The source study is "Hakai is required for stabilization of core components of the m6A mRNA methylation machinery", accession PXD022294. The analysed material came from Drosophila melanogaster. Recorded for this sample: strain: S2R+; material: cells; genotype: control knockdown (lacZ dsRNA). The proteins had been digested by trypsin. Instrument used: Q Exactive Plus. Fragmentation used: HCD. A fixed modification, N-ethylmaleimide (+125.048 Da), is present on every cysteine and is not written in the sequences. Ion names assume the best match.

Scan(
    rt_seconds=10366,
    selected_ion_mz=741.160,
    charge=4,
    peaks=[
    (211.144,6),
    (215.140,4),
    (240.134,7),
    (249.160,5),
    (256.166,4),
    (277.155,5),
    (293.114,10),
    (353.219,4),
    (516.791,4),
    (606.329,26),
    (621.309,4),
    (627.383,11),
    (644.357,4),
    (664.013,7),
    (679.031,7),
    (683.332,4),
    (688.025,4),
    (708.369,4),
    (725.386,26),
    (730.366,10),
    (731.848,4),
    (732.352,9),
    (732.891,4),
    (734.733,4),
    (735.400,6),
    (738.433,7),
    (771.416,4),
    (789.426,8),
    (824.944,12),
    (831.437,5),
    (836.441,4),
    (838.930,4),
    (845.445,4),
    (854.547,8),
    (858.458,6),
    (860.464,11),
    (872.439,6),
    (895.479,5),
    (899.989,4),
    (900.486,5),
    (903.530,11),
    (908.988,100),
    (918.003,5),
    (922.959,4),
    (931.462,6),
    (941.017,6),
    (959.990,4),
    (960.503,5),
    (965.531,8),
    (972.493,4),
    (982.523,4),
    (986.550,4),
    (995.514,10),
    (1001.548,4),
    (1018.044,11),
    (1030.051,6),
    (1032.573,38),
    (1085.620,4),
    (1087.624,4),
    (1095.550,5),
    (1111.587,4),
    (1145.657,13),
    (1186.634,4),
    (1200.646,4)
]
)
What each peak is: 730.37: y6; 858.46: y7; 986.55: y8; 1085.62: y9; 1200.65: y10; 789.43: y13^2; 824.94: y14^2; 860.46: y15^2; 908.99: y16^2; 606.33: y16^3; 965.53: y17^2; 1030.05: y18^2; 1111.59: y19^2; 845.45: y23^3; 627.38: b7; 903.53: b9; 1032.57: b10; 516.79: b10^2; 1145.66: b11; 899.99: y16-H2O^2; 211.14: int(LP); 215.14: int(LT); 240.13: int(PAA); 249.16: int(IY-CO); 256.17: int(AAL); 277.16: int(IY); 293.11: int(YE); 353.22: int(LPAA); 900.49: y16-H2O^2 13C
Hits:
1. KLVSAGAIYELPAALTYDVKKPEVEEK [0.99]
Share of listed intensity explained: 63%
From protein: alpha-glucosidase (CD98hc, A0A0B4KGE4)
Location: 206-232
Organism: Drosophila melanogaster
Order taken from the database: K1-S4, A5-A7, L15-Y17, P22-K27